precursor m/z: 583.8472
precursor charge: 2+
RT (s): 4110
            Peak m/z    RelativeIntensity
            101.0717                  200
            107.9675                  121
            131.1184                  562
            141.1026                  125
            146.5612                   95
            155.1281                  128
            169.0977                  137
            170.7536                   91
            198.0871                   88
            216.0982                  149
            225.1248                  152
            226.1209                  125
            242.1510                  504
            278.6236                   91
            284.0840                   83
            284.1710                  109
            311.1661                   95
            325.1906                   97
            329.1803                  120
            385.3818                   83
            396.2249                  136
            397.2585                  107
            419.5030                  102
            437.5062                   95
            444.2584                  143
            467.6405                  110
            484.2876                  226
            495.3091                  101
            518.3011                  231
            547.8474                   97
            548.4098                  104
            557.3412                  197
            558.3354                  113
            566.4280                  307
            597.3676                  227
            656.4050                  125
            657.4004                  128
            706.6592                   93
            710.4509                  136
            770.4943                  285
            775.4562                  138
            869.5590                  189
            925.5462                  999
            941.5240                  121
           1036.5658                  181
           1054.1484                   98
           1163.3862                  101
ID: LQSQLLSLEK(+8)
Estimated confidence: uncertain
Alternatives: LQSQLLSIEK(+8) [outside chance]
Observed mass: 1165.680 Da
Fragment assignments under the best match: y1+ (155.1281); y2+ (284.1710); y3+ (397.2585); y4+ (484.2876); y5+ (597.3676); y6+ (710.4509); y8+ (925.5462); b2+ (242.1510); b3+ (329.1803); y9-NH3+ (1036.5658); y9-H2O++ (518.3011); b2-NH3+ (225.1248); b3-H2O+ (311.1661); imm. Q (101.0717)

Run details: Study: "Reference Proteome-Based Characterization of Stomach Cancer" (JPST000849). Species: Homo sapiens. Experimental condition: strain: MKN-74; material: cells; health: stomach cancer; fraction: fraction 7. Digestion: trypsin. Spectra from Q Exactive, fragmentation method HCD.